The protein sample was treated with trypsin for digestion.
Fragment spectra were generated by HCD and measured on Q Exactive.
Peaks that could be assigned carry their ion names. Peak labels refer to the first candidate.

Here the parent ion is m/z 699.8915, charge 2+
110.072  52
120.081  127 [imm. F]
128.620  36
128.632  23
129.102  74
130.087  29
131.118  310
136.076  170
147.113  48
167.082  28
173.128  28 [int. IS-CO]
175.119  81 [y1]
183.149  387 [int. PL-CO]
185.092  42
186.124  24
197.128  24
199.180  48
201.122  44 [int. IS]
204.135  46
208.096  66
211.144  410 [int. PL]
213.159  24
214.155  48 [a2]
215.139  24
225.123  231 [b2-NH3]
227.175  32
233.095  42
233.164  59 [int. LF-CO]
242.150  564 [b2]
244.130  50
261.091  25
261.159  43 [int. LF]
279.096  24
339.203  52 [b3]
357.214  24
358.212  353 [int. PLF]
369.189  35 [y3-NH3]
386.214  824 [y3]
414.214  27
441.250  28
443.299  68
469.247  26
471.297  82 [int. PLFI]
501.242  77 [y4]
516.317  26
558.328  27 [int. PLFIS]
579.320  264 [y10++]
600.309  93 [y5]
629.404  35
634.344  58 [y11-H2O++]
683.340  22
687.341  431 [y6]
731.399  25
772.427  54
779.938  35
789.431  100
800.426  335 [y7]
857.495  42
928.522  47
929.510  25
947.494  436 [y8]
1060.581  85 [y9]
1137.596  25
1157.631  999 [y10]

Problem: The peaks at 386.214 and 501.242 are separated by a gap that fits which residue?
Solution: A difference of 115.028 is observed; it matches aspartate (D), residue mass 115.027.

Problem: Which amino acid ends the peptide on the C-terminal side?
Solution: Arginine [R].

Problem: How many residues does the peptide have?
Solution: 12 residues in total.

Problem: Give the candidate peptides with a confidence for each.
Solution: IQPLFISVDPNR
Confidence: 99%

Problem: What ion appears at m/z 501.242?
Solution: For m/z 501.242, the assignment is y4: the last 4 residues (DPNR), charge 1+.

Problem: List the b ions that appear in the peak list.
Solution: b2 and b3.

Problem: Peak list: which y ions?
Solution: y1, y3, y4, y5, y6, y7, y8, y9 and y10.

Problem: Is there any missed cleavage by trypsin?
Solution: Missed sites: 0.